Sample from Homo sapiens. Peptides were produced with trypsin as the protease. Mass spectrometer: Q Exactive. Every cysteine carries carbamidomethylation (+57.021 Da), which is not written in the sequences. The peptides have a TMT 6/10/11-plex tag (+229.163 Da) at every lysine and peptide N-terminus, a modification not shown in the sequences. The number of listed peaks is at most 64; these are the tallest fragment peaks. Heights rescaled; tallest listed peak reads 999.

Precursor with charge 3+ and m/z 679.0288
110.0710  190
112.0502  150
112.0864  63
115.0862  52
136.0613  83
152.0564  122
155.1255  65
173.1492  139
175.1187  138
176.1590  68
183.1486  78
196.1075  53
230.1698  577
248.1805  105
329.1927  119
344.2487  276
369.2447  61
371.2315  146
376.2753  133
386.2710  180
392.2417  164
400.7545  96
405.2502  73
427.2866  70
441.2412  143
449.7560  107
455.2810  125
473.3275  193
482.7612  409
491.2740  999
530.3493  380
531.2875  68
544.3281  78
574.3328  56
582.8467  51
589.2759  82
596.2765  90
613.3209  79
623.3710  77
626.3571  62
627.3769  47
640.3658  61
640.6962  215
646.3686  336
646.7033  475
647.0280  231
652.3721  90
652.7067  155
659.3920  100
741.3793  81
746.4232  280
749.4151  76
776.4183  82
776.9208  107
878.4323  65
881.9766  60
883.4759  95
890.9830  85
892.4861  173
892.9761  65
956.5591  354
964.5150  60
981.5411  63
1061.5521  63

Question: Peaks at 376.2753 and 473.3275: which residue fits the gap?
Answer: It works out to 97.0522, which fits proline (P) (residue mass 97.0528).

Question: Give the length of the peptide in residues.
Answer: A total of 14 residues.

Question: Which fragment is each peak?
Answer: imm. R-NH3 112.0864, cleaved tag 230.1698, y1 376.2753, b1 386.2710, b5 2+ 392.2417, b6-NH3 2+ 441.2412, b6 2+ 449.7560, y2 473.3275, b7-H3PO4 2+ 491.2740, y3 530.3493, b4 627.3769, precursor-H3PO4 3+ 646.3686, precursor-H3PO4 3+ iso1 646.7033, y4 659.3920, y5 746.4232, y13-H3PO4 2+ 776.4183, y13-H3PO4 2+ iso1 776.9208, y7 956.5591, b7-H3PO4 981.5411

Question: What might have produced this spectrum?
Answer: RPSGRDT(ph)PISEGPK
Assignment confidence: 99%
Next best: -